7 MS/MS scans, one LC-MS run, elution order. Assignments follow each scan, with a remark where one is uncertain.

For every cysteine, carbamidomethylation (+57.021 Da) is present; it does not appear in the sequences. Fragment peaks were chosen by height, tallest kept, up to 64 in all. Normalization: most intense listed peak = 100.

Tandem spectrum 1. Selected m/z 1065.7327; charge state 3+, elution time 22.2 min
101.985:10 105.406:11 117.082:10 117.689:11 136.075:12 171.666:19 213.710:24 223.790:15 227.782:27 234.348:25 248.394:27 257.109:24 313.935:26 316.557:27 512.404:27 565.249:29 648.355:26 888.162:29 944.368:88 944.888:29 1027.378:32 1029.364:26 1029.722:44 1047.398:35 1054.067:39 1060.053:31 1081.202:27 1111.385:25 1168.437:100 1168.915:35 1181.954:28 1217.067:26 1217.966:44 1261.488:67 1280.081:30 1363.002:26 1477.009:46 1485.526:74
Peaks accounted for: y_18++ (1168.44), y_15++ (944.37), y_23++ (1485.53), y_20++ (1261.49), y_23-NH3++ (1477.01), y_19++ (1217.97), parent-NH3+++ (1060.05)
First choice: PQCCQSVCCQPTCCRPSCSISSCCR (prob. 0.60)

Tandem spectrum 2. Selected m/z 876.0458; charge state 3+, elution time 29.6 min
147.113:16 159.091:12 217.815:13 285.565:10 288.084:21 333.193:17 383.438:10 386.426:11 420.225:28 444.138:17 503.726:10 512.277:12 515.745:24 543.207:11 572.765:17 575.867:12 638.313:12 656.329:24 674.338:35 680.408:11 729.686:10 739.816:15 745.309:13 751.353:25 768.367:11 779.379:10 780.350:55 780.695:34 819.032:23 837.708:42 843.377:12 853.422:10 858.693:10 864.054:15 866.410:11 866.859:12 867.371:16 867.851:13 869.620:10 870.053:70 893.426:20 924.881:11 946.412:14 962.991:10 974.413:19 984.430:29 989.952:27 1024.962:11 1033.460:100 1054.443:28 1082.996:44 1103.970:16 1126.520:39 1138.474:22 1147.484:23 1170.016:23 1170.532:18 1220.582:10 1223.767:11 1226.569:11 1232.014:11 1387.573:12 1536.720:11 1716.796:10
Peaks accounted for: y_19++ (1033.46), parent-H2O+++ (870.05), y_20++ (1083.00), y_24+++ (837.71), y_21++ (1126.52), b_21++ (1054.44), y_3 (420.23), y_18++ (989.95), y_8++ (515.75), b_23++ (1147.48), y_22++ (1170.02), b_23-H2O++ (1138.47), b_3 (288.08), y_7 (893.43), b_20++ (974.41), y_10++ (572.77), y_2 (333.19), b_5-H2O (444.14), y_1 (147.11), b_18++ (867.37), b_22++ (1103.97), y_13++ (739.82), immonium W (159.09), b_24-NH3++ (1232.01), b_19++ (924.88), b_6-H2O (543.21), y_19-NH3++ (1024.96)
First choice: DGDSSVSSGRLSCSSGGHDVCVSWK (prob. 0.99)

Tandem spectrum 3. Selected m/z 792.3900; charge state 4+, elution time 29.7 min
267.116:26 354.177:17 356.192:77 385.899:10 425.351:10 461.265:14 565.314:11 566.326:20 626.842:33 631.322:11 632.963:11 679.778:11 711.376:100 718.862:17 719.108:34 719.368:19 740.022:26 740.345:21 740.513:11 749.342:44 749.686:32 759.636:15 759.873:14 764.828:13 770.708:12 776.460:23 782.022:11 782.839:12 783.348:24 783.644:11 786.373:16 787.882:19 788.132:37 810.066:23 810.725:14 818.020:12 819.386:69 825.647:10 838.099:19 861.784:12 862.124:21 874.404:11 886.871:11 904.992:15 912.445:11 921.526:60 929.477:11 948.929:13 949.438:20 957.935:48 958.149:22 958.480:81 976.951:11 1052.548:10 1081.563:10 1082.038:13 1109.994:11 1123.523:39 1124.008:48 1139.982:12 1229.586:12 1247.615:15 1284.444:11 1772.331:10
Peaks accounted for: y_7 (711.38), y_7++ (356.19), b_23+++ (819.39), y_9 (921.53), b_18++ (957.94), b_21+++ (749.34), b_21++ (1123.52), parent-NH3++++ (788.13), y_28++++ M+1 (719.11), y_12++ (626.84), a_2 (267.12), y_28+++ (958.15), y_25+++ M+1 (862.12), b_18-NH3++ (949.44), parent-H2O++++ (787.88), y_14-NH3++ (719.37), y_24+++ (838.10), y_28++++ (718.86), y_18++ (904.99), y_9++ (461.27), b_18-H2O++ (948.93), y_25+++ (861.78)
First choice: MYSSDAHERPPSPSLGTTPPHPLPPTGSPR (prob. 0.60)

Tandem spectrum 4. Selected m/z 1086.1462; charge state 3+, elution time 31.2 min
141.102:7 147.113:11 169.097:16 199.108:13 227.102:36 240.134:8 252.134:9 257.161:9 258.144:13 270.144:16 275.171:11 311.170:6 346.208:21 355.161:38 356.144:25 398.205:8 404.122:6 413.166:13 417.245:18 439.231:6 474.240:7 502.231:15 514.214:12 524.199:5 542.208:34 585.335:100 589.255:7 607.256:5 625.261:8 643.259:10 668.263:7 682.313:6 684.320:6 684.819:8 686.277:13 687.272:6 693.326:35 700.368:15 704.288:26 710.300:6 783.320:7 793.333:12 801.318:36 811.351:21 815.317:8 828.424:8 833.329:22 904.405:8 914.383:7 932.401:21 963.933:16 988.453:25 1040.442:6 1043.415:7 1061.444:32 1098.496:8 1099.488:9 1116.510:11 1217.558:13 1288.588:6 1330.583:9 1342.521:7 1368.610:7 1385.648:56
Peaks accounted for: y_6 (585.34), y_13 (1385.65), b_3 (355.16), b_2 (227.10), y_13++ (693.33), internal PEEGE (542.21), b_9 (1061.44), b_6 (704.29), internal PEE (356.14), y_9 (988.45), b_7 (833.33), b_8 (932.40), y_3 (346.21), y_4 (417.25), internal PAT (270.14), internal PA (169.10), y_18++ (963.93), y_7 (700.37), b_4 (502.23), a_2 (199.11), b_6-H2O (686.28), internal PEEG (413.17), y_11 (1217.56), y_2-NH3 (258.14), y_2 (275.17), y_1 (147.11), y_10 (1116.51), internal PAT-H2O (252.13), y_10-NH3 (1099.49), b_12 (1330.58), y_2-H2O (257.16), y_13-NH3++ (684.82), a_8 (904.41), internal PAA (240.13), b_7-H2O (815.32), y_8 (828.42), y_21++ (1098.50), internal PATQ (398.21), y_13-NH3 (1368.61), internal PA-CO (141.10), b_5 (589.26), b_8-H2O (914.38), internal PAAA (311.17), y_12 (1288.59), internal CQD (404.12), y_13-H2O++ (684.32), internal PAAAQ (439.23)
First choice: PEQFSDEVEPATPEEGEPATQCQDPAAAQK (prob. 0.99)

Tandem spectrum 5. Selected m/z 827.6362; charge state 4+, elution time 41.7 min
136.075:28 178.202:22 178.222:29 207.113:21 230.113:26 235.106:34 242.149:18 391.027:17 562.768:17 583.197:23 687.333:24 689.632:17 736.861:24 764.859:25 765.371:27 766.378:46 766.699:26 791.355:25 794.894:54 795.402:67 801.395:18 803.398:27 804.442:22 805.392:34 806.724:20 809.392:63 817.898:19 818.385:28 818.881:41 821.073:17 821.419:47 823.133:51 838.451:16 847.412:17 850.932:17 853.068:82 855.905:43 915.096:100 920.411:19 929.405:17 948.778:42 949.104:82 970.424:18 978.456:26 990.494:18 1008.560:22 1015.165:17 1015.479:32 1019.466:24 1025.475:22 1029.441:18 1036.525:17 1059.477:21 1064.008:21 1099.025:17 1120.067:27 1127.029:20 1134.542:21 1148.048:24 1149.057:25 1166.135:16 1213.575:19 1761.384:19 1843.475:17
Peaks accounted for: y_24+++ (915.10), y_23+++ (853.07), y_25+++ M+1 (949.10), y_22+++ (809.39), parent-H2O++++ (823.13), y_21+++ (766.38), y_25+++ (948.78), b_2 (235.11), immonium Y (136.08), y_21++ (1149.06), y_6 (804.44), a_2 (207.11), y_22++ (1213.58), internal ALG (242.15)
First choice: AYTQTWMETGCGPHGVTALGQQELKDCLR (prob. 0.90)

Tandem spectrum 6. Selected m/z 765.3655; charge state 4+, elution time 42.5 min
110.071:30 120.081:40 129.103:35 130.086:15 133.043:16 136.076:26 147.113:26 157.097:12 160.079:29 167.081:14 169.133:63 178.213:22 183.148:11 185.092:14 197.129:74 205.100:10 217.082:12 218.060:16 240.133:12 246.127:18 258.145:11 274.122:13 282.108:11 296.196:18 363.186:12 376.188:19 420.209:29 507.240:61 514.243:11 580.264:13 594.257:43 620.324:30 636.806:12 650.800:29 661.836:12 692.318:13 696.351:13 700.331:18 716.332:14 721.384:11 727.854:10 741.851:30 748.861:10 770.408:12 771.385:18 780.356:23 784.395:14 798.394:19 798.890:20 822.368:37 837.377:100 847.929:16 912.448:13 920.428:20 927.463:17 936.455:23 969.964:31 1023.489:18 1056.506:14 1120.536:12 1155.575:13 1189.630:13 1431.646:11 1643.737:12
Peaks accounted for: y_8 (837.38), b_2 (197.13), a_2 (169.13), y_5 (507.24), immonium F (120.08), y_1-H2O (129.10), b_16++ (969.96), b_12++ (741.85), y_6 (620.32), immonium H (110.07), y_4 (420.21), y_1 (147.11), y_7 (780.36), b_13++ M+1 (798.89), b_13++ (798.39), b_3 (296.20), internal CL-CO (246.13), immonium C(cam) (133.04), internal GC (218.06), b_14++ (847.93), y_1-NH3 (130.09), internal PS-H2O (167.08), internal PS (185.09), y_25++++ (716.33), internal CL (274.12), b_15++ (912.45), y_3 (363.19), y_11 (1120.54), internal VG (157.10), internal SE (217.08), b_11++ (661.84), y_2-H2O (258.15)
First choice: VPVPDIRTCHFCLVEDPSVGCISGSEK (prob. 0.99)

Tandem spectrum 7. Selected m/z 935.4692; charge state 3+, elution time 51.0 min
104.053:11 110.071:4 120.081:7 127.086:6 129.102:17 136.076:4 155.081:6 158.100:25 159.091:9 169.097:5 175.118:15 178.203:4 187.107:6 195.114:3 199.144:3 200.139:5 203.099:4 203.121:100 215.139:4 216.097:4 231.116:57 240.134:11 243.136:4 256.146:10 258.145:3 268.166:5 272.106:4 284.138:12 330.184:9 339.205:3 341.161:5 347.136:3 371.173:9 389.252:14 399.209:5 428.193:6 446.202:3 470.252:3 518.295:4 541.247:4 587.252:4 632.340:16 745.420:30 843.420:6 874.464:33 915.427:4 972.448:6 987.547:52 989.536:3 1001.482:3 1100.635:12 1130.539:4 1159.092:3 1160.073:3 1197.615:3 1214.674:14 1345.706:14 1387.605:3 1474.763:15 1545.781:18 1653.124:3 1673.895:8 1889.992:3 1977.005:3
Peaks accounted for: a_2 (203.12), b_2 (231.12), y_8 (987.55), y_7 (874.46), y_6 (745.42), y_13 (1545.78), y_5 (632.34), y_12 (1474.76), y_1 (175.12), y_10 (1214.67), y_11 (1345.71), y_3 (389.25), y_9 (1100.64), internal PW (284.14), immonium M (104.05), internal EK-H2O (240.13), internal PW-CO (256.15), immonium W (159.09), internal PWS (371.17), b_3 (330.18), y_14 (1673.90), internal GP (155.08), internal GP-CO (127.09), internal GPWS (428.19), internal VS (187.11), internal GPW (341.16), internal VS-H2O (169.10), internal KA (200.14), b_4-H2O (399.21), internal TL (215.14), b_9 (915.43), internal LE (243.14), internal SAG (216.10), y_4 (518.30), internal EK (258.15), b_5-H2O (470.25), y_17 (1977.01), y_20++ (1159.09), internal VV (199.14), y_16 (1889.99)
First choice: MVVSAGPWSSEKAEMNILEINETLR (prob. 0.99)

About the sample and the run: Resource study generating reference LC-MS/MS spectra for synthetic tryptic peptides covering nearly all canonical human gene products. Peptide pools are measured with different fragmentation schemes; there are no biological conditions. The sample: run type: standard. Peptide fragmentation: HCD. Material: synthetic peptides.